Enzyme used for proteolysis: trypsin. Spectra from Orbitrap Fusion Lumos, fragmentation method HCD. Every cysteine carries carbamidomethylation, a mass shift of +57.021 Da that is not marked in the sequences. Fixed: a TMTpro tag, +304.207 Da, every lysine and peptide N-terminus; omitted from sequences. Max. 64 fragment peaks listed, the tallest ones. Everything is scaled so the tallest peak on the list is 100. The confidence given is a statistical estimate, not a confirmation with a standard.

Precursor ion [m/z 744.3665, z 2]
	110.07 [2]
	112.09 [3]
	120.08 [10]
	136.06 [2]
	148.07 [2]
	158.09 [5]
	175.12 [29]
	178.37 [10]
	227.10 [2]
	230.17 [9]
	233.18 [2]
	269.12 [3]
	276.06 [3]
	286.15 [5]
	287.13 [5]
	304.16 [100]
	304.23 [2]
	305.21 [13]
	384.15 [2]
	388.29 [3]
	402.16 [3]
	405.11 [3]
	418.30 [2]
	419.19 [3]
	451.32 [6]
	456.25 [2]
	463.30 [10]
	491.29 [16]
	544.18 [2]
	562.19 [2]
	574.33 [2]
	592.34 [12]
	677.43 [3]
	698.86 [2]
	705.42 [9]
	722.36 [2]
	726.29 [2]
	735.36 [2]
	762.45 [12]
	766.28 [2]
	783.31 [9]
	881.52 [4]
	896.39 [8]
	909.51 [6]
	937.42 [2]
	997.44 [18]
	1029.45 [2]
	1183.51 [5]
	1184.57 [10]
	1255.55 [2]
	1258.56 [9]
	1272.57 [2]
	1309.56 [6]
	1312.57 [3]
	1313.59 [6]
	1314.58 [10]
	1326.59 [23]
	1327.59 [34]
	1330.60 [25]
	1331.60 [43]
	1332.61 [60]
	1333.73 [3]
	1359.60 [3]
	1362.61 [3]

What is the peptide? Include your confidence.
WTLGFCDER 0.99

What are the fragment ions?
y1 175.12
y2 304.16
y3 419.19
y5 726.29
y6 783.31
y7 896.39
y8 997.44
b1 491.29
b2 592.34
b3 705.42
b4 762.45
b5 909.51
b7 1184.57
y1-17 158.09
y2-18 286.15
y2-17 287.13
y3-17 402.16
y4-17 562.19
y6-17 766.28
b2-18 574.33
a1 463.30
a3 677.43
a5 881.52
parent-18^2 735.36
int. CD 276.06
int. CDE 405.11
imm. R-17 112.09
imm. F 120.08
cleaved tag 305.21

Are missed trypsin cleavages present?
There are none.